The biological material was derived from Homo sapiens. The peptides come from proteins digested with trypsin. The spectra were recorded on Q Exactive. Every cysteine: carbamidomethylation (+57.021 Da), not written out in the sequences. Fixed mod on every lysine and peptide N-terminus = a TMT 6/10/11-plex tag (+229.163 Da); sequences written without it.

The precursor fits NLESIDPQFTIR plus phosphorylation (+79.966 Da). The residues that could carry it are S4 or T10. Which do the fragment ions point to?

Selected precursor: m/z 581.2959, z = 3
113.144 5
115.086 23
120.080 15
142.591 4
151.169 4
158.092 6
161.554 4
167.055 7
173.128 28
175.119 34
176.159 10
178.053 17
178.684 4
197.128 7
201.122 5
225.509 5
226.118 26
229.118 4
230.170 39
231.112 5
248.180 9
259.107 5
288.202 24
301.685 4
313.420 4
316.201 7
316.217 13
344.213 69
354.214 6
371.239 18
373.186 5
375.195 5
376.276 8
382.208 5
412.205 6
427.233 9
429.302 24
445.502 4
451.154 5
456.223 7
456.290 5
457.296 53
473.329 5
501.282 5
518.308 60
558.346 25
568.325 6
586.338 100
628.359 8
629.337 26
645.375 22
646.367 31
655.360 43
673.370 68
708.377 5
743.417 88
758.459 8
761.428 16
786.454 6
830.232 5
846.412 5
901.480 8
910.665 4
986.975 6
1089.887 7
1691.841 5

Result: site T10, NLESIDPQFT(+79.97)IR. It is T10, and not S4, that fits b4 at 673.370, b5 at 786.454 and b6 at 901.480.

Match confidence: 99%
Fragment ions: 586.338 [b3]; 743.417 [y6-H3PO4]; 344.213 [b1]; 673.370 [b4]; 518.308 [y4-H3PO4]; 457.296 [b2]; 655.360 [b4-H2O]; 230.170 [cleaved tag]; 175.119 [y1]; 646.367 [y5-H3PO4]; 173.128 [int. SI-CO]; 226.118 [int. PQ]; 558.346 [a3]; 429.302 [a2]; 288.202 [y2]; 645.375 [a4]; 371.239 [y3-H3PO4]; 120.080 [imm(F)]; 316.217 [a1]; 901.480 [b6]; 758.459 [a5]; 158.092 [y1-NH3]; 786.454 [b5]; 568.325 [b3-H2O]; 201.122 [int. SI]; 373.186 [int. PQF]; 229.118 [int. ID]